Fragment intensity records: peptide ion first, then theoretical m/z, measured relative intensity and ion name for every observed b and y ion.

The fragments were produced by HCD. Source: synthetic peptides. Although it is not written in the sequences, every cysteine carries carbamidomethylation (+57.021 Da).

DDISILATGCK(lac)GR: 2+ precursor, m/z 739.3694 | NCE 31
175.119 91 "y1+"
231.061 58 "b2+"
232.140 57 "y2+"
344.145 100 "b3+"
375.682 20 "y6++"
431.177 77 "b4+"
432.257 15 "y3+"
467.742 11 "y8++"
544.261 14 "b5+"
649.309 28 "y5+"
657.345 23 "b6+"
681.856 3 "y12++"
728.383 1 "b7+"
829.430 7 "b8+"
1046.482 4 "b10+"

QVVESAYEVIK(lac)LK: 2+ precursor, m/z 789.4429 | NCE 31
147.113 47 "y1+"
228.134 100 "b2+"
260.197 35 "y2+"
327.203 37 "b3+"
456.245 17 "b4+"
460.313 67 "y3+"
543.277 4 "b5+"
573.397 30 "y4+"
614.314 5 "b6+"
672.465 11 "y5+"
777.378 5 "b7+"
801.508 47 "y6+"
906.420 1 "b8+"
964.571 57 "y7+"
1005.489 9 "b9+"
1035.609 36 "y8+"
1118.573 5 "b10+"
1122.641 57 "y9+"
1251.683 40 "y10+"
1350.751 69 "y11+"
1449.820 2 "y12+"

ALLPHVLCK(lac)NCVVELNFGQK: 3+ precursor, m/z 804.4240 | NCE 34
147.113 14 "y1+"
185.128 42 "b2+"
240.134 5 "y4++"
275.171 6 "y2+"
297.156 6 "y5++"
298.213 11 "b3+"
332.193 24 "y3+"
395.265 2 "b4+"
479.261 34 "y4+"
532.324 8 "b5+"
593.304 31 "y5+"
631.393 25 "b6+"
706.388 35 "y6+"
744.477 20 "b7+"
835.431 55 "y7+"
934.499 100 "y8+"
1033.568 33 "y9+"

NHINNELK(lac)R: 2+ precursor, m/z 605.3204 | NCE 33
175.119 28 "y1+"
252.109 100 "b2+"
365.193 25 "b3+"
488.319 8 "y3+"
548.299 23 "y8++"
731.405 11 "y5+"
845.448 96 "y6+"
958.532 97 "y7+"

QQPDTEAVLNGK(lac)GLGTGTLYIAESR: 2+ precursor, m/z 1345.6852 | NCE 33
175.119 100 "y1+"
262.151 40 "y2+"
391.194 21 "y3+"
462.231 43 "y4+"
738.378 37 "y6+"
1110.579 30 "y10+"
1167.600 98 "y11+"
1337.706 74 "y13+"
1594.844 33 "y15+"
1708.886 31 "y16+"
1821.970 31 "y17+"

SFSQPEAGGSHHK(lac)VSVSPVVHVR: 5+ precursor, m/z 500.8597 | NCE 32
175.119 97 "y1+"
206.127 3 "y3++"
235.108 100 "b2+"
274.187 9 "y2+"
298.184 4 "y8+++"
322.140 36 "b3+"
327.194 4 "y9+++"
353.722 66 "y6++"
397.238 44 "y7++"
411.246 60 "y3+"
450.198 9 "b4+"
472.609 10 "y12+++"
510.315 42 "y4+"
539.822 15 "y10++"
547.251 11 "b5+"
566.313 18 "y15+++"
608.999 39 "y17+++"
664.325 39 "b19+++"
684.364 91 "y19+++"
706.436 84 "y6+"
708.410 8 "y12++"
793.468 30 "y7+"
892.536 16 "y8+"
912.995 14 "y17++"
946.450 5 "b18++"
979.568 44 "y9+"

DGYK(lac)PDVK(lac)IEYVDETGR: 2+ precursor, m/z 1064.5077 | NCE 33
173.056 6 "b2+"
175.119 10 "y1+"
232.140 9 "y2+"
333.188 12 "y3+"
336.119 10 "b3+"
462.231 29 "y4+"
536.235 8 "b4+"
577.258 13 "y5+"
676.326 11 "y6+"
796.894 7 "y13++"
839.389 16 "y7+"
968.432 30 "y8+"
1081.516 33 "y9+"
1281.632 31 "y10+"
1380.701 22 "y11+"
1495.728 8 "y12+"
1592.780 100 "y13+"

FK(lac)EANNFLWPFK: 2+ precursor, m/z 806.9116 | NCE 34
147.113 43 "y1+"
294.181 21 "y2+"
348.192 43 "b2+"
391.234 100 "y3+"
477.234 16 "b3+"
577.313 38 "y4+"
1065.552 15 "y8+"
1136.589 18 "y9+"
1265.631 24 "y10+"

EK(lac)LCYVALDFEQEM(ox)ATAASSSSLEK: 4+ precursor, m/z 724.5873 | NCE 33
147.113 13 "y1+"
276.155 14 "y2+"
330.166 22 "b2+"
389.239 12 "y3+"
443.250 23 "b3+"
476.271 14 "y4+"
563.304 19 "y5+"
650.336 37 "y6+"
737.368 83 "y7+"
792.857 4 "y15++"
808.405 100 "y8+"
865.412 100 "b6+"
879.442 78 "y9+"
936.450 78 "b7+"
980.490 51 "y10+"
1051.527 33 "y11+"
1198.562 14 "y12+"
1227.046 14 "y22++"
1327.605 16 "y13+"

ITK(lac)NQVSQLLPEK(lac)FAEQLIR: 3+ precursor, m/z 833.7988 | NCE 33
175.119 14 "y1+"
215.139 3 "b2+"
288.203 7 "y2+"
329.182 6 "b5++"
365.216 2 "y6++"
378.716 7 "b6++"
401.287 4 "y3+"
415.255 2 "b3+"
422.232 3 "b7++"
486.261 3 "b8++"
529.298 2 "b4+"
529.346 8 "y4+"
538.809 2 "y8++"
542.803 3 "b9++"
651.856 20 "y10++"
657.357 14 "b5+"
658.388 6 "y5+"
708.398 1 "y11++"
712.393 1 "b12++"
729.425 17 "y6+"
756.425 9 "b6+"
843.457 2 "b7+"
876.494 24 "y7+"
971.516 13 "b8+"
1076.610 19 "y8+"
1084.600 8 "b9+"
1197.684 2 "b10+"
1205.652 10 "y9+"
1302.705 100 "y10+"
1415.789 5 "y11+"
1528.873 1 "y12+"

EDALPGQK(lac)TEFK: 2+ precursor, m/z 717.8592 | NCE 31
147.113 7 "y1+"
245.077 30 "b2+"
294.181 9 "y2+"
316.114 70 "b3+"
423.224 1 "y3+"
426.727 1 "y6++"
429.198 3 "b4+"
456.227 1 "b8++"
503.764 46 "y8++"
524.271 4 "y4+"
526.251 1 "b5+"
560.306 2 "y9++"
571.272 1 "b10++"
653.338 1 "y11++"
724.388 5 "y5+"
852.446 3 "y6+"
909.468 8 "y7+"
1006.520 100 "y8+"
1012.495 1 "b9+"
1119.604 2 "y9+"
1190.642 1 "y10+"

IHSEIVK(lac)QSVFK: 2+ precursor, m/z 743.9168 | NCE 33
147.113 21 "y1+"
251.150 100 "b2+"
294.181 31 "y2+"
338.182 15 "b3+"
393.250 6 "y3+"
467.225 16 "b4+"
480.282 19 "y4+"
547.796 2 "b9++"
580.309 10 "b5+"
608.340 13 "y5+"
679.377 19 "b6+"
687.375 25 "y11++"
808.456 23 "y6+"
879.493 6 "b7+"
907.525 19 "y7+"
1020.609 13 "y8+"
1094.584 5 "b9+"
1149.651 15 "y9+"
1236.683 80 "y10+"